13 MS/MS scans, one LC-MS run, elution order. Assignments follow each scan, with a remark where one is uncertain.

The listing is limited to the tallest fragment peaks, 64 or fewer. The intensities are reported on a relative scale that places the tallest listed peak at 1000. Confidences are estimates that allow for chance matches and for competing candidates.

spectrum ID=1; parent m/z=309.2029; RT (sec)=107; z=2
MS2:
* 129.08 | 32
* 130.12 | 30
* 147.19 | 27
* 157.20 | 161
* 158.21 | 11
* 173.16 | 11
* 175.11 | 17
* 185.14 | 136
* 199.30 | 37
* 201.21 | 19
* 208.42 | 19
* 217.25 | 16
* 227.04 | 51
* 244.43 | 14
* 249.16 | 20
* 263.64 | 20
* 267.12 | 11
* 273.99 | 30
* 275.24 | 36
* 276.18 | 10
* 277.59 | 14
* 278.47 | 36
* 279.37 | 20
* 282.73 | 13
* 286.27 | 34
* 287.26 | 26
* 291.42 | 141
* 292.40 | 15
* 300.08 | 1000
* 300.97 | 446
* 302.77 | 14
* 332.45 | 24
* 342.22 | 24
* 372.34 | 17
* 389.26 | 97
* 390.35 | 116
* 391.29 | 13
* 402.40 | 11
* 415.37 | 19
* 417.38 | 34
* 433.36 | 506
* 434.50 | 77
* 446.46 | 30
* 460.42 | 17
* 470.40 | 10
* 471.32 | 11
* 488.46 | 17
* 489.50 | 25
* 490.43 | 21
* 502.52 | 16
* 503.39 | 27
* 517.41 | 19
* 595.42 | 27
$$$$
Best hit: no confident match

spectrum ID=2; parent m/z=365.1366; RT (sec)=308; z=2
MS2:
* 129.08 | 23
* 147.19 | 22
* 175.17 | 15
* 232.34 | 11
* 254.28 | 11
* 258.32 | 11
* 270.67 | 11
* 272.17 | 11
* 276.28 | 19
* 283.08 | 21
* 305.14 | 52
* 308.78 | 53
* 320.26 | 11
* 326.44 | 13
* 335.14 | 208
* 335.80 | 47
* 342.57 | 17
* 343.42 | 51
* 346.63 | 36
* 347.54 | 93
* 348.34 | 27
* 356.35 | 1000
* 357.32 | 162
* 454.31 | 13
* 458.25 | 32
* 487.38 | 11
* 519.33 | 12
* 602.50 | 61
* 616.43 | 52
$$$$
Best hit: no reliable match

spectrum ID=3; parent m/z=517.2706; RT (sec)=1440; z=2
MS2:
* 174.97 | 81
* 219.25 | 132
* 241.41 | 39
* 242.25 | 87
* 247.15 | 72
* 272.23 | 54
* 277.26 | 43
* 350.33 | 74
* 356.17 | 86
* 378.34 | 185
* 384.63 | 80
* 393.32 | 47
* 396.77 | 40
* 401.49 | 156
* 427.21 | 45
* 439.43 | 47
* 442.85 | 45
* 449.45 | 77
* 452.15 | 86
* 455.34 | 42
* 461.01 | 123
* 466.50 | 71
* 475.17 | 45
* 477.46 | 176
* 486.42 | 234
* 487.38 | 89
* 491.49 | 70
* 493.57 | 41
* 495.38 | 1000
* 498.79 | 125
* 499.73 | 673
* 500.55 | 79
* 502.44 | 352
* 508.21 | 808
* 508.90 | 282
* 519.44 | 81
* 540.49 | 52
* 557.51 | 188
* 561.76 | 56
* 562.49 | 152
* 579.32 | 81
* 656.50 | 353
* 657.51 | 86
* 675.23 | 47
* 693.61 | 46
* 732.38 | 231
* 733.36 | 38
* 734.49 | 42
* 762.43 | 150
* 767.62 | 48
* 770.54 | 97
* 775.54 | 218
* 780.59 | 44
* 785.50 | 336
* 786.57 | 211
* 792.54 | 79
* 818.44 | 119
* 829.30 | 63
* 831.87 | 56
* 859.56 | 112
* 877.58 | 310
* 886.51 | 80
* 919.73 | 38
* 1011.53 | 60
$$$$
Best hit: unassigned

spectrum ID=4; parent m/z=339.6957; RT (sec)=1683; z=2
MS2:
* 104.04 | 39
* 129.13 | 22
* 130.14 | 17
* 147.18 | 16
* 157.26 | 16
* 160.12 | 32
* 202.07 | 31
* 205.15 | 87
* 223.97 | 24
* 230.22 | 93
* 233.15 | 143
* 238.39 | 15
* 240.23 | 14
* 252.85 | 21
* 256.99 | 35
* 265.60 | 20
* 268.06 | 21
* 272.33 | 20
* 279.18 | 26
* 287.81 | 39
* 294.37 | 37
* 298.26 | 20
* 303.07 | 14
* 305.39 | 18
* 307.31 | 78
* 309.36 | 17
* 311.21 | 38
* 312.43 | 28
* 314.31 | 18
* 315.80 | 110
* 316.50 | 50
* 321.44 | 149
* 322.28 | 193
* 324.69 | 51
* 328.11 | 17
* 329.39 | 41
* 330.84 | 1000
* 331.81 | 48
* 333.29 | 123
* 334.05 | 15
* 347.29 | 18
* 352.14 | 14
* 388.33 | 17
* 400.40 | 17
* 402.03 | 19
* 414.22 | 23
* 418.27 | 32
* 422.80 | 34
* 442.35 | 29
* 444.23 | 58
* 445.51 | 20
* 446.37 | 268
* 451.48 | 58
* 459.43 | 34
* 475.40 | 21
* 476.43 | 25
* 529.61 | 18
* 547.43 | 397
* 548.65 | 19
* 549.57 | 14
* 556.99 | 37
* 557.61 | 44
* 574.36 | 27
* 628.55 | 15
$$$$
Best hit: unknown

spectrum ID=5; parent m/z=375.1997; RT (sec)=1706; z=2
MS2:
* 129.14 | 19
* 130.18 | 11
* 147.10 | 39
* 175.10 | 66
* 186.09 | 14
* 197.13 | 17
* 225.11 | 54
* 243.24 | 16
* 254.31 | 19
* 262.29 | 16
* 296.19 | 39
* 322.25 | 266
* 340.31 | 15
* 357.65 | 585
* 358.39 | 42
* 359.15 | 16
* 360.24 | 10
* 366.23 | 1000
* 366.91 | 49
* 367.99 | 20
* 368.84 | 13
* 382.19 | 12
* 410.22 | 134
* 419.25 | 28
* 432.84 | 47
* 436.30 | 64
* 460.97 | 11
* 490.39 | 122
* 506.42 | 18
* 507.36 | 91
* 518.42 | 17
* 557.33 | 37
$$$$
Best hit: not identified

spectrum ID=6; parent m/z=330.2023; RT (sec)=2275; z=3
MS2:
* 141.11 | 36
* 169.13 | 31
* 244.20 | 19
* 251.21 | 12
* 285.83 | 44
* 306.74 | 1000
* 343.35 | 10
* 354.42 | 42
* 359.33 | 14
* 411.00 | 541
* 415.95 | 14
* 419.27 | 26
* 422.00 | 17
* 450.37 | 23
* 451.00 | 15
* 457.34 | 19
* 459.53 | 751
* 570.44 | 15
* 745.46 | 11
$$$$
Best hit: unknown

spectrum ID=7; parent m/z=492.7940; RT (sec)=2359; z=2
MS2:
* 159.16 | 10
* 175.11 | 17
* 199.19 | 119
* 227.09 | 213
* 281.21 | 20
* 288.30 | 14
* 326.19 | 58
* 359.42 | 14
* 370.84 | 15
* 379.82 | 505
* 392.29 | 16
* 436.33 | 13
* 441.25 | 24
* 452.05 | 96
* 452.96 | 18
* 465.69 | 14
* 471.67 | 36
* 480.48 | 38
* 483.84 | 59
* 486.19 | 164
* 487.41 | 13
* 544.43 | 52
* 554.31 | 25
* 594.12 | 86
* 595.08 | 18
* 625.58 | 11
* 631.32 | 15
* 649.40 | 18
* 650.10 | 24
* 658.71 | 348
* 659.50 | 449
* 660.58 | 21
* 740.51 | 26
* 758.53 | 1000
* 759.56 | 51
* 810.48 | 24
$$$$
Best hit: ILVDRPSGK
Estimated probability: 75%
Close rivals: anything else, 25%
Peaks accounted for: 199.19 a2 | 227.09 b2 | 326.19 b3 | 379.82 y7^2 | 441.25 b4 | 483.84 parent-H2O^2 | 544.43 y5 | 659.50 y6 | 660.58 y6+i | 740.51 y7-H2O | 758.53 y7 | 759.56 y7+i | 810.48 a8

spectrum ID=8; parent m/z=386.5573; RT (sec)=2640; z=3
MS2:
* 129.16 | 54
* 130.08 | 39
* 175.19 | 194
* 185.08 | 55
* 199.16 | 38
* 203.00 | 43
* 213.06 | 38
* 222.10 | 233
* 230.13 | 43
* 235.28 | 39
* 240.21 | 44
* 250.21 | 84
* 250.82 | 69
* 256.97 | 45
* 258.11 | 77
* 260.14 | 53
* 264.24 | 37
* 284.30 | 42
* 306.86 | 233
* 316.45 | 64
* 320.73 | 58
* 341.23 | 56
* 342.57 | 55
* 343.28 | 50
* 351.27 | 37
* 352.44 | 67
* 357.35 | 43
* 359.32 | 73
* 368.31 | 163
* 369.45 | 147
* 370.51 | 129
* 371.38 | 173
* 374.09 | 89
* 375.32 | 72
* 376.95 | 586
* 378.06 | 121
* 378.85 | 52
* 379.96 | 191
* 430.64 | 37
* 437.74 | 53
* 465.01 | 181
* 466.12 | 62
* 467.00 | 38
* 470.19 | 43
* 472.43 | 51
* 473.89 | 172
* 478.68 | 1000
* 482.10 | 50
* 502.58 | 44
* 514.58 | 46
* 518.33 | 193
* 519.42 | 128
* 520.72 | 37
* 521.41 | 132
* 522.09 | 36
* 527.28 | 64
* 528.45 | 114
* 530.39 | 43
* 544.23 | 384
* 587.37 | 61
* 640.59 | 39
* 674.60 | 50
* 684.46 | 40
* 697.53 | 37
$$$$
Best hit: no reliable match

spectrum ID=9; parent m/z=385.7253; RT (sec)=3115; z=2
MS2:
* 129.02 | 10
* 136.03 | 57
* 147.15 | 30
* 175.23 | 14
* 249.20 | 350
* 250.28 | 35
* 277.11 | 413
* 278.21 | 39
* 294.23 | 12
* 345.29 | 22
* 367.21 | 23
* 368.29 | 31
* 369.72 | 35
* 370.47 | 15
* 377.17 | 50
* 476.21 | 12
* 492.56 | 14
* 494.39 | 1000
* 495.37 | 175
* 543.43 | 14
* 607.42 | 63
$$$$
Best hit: none found

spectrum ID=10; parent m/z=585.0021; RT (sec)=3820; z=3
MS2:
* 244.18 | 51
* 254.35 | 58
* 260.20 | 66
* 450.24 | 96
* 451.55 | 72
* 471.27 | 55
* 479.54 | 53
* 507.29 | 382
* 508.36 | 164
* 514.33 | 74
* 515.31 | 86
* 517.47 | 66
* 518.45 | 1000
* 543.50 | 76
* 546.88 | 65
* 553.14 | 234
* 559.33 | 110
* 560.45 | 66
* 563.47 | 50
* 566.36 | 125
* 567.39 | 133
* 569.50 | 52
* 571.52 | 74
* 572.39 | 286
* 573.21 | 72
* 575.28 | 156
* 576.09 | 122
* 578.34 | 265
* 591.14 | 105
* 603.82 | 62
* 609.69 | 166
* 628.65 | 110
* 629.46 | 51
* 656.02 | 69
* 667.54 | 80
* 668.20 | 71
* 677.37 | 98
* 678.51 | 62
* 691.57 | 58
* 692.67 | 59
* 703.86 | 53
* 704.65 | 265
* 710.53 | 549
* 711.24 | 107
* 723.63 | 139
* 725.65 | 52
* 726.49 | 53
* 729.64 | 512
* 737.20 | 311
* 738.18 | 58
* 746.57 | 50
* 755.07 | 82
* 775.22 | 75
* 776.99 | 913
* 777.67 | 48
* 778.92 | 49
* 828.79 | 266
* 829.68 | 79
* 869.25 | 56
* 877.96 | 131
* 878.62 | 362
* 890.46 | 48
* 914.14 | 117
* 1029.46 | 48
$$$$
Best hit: no reliable match

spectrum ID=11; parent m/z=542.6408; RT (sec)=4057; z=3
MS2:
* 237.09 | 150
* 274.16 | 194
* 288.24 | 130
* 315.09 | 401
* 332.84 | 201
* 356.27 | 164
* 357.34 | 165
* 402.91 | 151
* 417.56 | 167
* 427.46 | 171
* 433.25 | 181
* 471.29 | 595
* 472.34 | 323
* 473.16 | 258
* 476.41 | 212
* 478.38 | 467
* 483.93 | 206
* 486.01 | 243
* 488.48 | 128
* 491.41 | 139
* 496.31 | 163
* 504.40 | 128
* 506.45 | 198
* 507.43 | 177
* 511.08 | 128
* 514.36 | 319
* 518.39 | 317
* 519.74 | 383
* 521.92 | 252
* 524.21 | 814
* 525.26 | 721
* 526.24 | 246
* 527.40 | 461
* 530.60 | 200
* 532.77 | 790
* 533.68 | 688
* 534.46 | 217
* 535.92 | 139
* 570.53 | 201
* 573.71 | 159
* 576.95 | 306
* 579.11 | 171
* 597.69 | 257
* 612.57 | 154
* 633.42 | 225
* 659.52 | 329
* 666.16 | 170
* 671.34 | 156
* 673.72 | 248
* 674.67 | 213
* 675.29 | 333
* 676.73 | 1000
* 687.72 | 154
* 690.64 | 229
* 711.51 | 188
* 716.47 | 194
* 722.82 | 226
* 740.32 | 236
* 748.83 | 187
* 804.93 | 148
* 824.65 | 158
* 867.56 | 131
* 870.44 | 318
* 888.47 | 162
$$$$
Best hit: unassigned

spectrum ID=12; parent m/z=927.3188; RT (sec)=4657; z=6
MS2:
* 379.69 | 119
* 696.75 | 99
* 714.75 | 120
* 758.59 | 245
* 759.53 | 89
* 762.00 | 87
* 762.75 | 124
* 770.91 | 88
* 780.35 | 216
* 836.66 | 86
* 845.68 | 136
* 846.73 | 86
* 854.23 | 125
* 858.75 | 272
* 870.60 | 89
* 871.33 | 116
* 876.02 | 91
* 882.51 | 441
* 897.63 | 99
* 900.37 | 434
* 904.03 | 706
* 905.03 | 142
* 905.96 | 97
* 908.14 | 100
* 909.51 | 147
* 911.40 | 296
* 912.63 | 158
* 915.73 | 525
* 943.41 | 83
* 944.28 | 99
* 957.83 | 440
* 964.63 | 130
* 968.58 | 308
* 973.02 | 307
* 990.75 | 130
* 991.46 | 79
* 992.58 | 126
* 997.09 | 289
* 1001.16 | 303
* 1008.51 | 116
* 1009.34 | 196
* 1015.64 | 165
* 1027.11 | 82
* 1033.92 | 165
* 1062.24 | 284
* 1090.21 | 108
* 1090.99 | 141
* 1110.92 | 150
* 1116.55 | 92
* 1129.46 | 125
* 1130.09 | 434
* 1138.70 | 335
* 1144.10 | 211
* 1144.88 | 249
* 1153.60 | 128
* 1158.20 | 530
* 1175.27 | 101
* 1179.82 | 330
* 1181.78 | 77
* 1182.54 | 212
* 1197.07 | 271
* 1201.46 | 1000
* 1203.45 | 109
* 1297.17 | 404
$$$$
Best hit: unidentified

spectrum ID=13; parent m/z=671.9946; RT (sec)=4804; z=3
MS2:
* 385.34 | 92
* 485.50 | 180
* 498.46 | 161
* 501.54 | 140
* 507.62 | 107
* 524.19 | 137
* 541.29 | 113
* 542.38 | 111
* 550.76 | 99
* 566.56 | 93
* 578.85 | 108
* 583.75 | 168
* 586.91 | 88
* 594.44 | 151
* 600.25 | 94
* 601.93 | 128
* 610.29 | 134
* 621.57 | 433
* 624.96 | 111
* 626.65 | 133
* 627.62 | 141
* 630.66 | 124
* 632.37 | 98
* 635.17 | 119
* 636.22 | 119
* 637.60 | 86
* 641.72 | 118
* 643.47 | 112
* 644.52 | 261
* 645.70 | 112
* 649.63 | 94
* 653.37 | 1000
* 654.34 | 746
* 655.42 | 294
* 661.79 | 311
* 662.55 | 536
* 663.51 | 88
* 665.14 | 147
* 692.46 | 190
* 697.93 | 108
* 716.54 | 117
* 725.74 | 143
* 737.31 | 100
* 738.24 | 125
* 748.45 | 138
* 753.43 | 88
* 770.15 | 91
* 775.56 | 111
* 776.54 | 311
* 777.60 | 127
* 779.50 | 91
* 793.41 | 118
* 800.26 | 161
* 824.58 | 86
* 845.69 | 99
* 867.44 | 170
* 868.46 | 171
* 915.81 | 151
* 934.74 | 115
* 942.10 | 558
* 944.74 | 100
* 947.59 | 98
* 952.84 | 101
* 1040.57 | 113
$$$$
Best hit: no peptide assigned

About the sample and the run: Source organism: Bacteroides thetaiotaomicron. Bacteroides thetaiotaomicron strain 3731 was grown on seaweed-derived carrageenan or galactose as the sole carbon source, in triplicate. Soluble, secreted and membrane proteomes were enriched and analysed by LC-MS/MS to find proteins used in seaweed polysaccharide degradation. The sample: strain: 3731. Peptides were generated by digestion with trypsin. Run on LTQ Orbitrap Classic, fragmented with CID. Expect fragment mass errors of up to 0.5 m/z.